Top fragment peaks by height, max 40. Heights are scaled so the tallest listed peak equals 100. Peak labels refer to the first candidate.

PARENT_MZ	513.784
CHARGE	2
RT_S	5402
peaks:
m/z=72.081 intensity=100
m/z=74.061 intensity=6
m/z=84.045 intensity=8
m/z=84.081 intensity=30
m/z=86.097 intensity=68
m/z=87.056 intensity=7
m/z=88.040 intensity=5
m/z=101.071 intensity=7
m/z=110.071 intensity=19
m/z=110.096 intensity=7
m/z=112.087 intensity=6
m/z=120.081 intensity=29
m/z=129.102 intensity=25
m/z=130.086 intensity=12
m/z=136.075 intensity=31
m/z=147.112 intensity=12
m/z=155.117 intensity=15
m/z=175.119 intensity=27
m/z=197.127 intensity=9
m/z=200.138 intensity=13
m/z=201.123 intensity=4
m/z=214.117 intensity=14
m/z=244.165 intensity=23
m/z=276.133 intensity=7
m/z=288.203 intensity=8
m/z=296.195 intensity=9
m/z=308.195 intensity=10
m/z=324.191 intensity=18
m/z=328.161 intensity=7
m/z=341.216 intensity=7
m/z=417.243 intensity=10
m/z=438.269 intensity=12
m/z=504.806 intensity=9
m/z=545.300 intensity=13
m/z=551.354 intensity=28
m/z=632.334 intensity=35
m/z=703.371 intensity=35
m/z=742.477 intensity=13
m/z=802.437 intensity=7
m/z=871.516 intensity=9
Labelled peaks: {"y(1) +R": 175.12, "y(3) +LE": 417.24, "y(4) +Q": 545.30, "y(5) +S": 632.33, "y(6) +A": 703.37, "y(7) +V": 802.44, "b(3) +(-17.03)-QIV": 324.19, "a(1)": 84.05, "a(2)": 197.13, "a(3)": 296.20, "immonium V": 72.08, "immonium L/I": 86.10, "immonium Q": 101.07, "immonium R-NH3": 112.09}
Hits:
1) (-17.03)-QIVASQLER	very high, 99%
PTMs: cyclisation to pyroglutamate on the N-terminus
Molecular formula: C44H75N13O15
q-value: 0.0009
Measured neutral mass: 1025.553 Da

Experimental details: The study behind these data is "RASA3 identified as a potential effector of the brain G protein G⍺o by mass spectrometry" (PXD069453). The sample was obtained from Mus musculus. Experimental condition: material: whole brain lysate immunoprecipitate; treatment: control IgG IP; extract: gel plug in-gel tryptic digest. Enzymatic digestion was performed using trypsin. The experiment used Q Exactive Plus as its mass spectrometer.